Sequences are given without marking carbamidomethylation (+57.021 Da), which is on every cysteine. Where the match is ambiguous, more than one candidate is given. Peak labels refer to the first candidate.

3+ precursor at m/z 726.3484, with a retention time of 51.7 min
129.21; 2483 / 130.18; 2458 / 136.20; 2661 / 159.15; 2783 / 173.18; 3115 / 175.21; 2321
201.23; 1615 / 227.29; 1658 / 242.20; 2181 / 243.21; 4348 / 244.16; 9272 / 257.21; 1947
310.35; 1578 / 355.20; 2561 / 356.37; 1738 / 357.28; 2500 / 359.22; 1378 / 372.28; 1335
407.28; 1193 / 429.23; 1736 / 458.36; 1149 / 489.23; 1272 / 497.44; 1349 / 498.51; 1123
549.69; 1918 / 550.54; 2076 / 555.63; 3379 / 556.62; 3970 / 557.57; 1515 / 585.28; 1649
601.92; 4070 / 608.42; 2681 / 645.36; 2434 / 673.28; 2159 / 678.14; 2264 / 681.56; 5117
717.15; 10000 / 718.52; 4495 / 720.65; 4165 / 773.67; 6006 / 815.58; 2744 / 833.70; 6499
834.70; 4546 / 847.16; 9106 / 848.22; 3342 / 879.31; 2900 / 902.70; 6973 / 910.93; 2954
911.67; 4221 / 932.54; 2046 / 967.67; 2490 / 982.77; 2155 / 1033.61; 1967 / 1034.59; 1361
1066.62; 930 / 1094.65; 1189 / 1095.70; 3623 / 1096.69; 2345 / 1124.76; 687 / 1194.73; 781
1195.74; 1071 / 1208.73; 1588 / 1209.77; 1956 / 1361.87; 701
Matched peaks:
175.21 → y1
497.44 → y4
1033.61 → y8
1361.87 → y11
681.56 → y11++
717.15 → y12++
773.67 → y13++
847.16 → y14++
910.93 → y15++
967.67 → y16++
645.36 → y16+++
173.18 → b2
244.16 → b3
357.28 → b4
608.42 → y5-H2O
720.65 → precursor-H2O+++
136.20 → immonium Y
1034.59 → y8 iso1
Plausible peptides:
#1 DGALQM[Oxidation]LATNIEYDEHKGR [99%]
Calculated mass: 2176.0219 Da | Error: +0.7 ppm | Intensity explained: 39% | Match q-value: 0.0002 | Neutral mass: 2176.023 Da

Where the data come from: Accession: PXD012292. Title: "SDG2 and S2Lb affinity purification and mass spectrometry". Source species: Arabidopsis thaliana. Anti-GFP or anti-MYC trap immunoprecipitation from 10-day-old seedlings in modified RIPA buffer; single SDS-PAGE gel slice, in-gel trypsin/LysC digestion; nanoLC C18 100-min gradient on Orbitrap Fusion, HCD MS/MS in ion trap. Sample conditions: material: seedlings; time: 10 days old. Digestion enzyme: trypsin. Which instrument? Orbitrap Fusion. MS2 resolution: low (0.5 m/z tolerance).